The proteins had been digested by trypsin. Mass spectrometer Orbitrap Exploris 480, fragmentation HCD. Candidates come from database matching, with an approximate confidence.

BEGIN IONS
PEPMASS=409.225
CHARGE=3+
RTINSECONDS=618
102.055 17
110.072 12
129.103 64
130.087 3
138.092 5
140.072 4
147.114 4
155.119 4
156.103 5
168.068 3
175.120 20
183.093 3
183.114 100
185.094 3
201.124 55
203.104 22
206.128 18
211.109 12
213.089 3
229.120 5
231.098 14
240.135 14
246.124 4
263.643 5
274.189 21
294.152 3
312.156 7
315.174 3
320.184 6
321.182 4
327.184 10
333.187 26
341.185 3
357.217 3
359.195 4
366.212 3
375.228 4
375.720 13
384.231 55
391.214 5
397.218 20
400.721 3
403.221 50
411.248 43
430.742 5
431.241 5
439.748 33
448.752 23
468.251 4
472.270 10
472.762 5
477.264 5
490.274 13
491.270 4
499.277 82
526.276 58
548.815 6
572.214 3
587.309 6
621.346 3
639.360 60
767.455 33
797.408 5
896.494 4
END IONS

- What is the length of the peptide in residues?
  The peptide has 10 residues.

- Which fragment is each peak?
  y_1 175.120; y_2 274.189; y_3 411.248; y_3++ 206.128; y_4 526.276; y_4++ 263.643; y_5 639.360; y_5++ 320.184; y_6 767.455; y_6++ 384.231; y_7 896.494; y_7++ 448.752; y_8++ 499.277; y_8+++ 333.187; y_9++ 548.815; y_9+++ 366.212; b_2 229.120; b_5 587.309; y_5-H2O 621.346; y_6-H2O++ 375.228; y_6-NH3++ 375.720; y_7-H2O++ 439.748; y_8-H2O++ 490.274; b_2-H2O 211.109; b_3-H2O 312.156; b_7-H2O 797.408; a_1 102.055; a_2 201.124; precursor-H2O+++ 403.221; TE-CO internal 203.104; TE-H2O internal 213.089; TE internal 231.098; TEK-H2O internal 341.185; KIS(fo) internal 357.217; TEK internal 359.195; immonium H 110.072

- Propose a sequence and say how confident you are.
  1. EVTEKIS(fo)HVR, strong, 90%